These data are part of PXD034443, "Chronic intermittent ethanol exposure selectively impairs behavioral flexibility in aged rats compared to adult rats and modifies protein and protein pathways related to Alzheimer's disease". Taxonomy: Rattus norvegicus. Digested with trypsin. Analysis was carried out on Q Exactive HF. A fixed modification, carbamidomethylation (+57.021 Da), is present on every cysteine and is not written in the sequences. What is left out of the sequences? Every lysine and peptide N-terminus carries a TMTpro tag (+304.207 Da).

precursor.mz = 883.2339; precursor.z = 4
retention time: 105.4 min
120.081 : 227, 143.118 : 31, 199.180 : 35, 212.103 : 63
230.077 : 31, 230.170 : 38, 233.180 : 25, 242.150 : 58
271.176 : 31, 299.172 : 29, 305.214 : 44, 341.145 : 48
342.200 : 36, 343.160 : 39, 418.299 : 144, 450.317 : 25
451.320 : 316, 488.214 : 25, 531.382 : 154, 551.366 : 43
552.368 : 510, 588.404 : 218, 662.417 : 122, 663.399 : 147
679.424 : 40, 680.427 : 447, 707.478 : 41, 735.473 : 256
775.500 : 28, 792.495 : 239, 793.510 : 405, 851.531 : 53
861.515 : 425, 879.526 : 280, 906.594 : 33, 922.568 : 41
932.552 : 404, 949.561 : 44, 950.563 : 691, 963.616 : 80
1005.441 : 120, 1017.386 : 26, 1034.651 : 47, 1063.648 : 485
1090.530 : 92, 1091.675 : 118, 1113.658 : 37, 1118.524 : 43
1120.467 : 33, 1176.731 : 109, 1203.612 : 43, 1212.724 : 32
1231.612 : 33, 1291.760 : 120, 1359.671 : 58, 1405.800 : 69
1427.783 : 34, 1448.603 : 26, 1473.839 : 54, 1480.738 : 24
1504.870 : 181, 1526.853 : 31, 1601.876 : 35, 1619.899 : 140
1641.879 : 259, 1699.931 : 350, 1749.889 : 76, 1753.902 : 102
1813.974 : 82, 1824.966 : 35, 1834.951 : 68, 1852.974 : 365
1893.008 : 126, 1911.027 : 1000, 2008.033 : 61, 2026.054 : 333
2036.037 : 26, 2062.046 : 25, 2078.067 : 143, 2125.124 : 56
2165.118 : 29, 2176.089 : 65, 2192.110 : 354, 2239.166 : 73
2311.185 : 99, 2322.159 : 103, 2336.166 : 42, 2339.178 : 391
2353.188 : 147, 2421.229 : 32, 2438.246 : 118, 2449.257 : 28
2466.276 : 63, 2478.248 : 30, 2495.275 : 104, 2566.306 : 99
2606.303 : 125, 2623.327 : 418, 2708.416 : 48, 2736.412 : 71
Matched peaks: no assignments
Candidates: unknown
Neutral mass: 3528.906 Da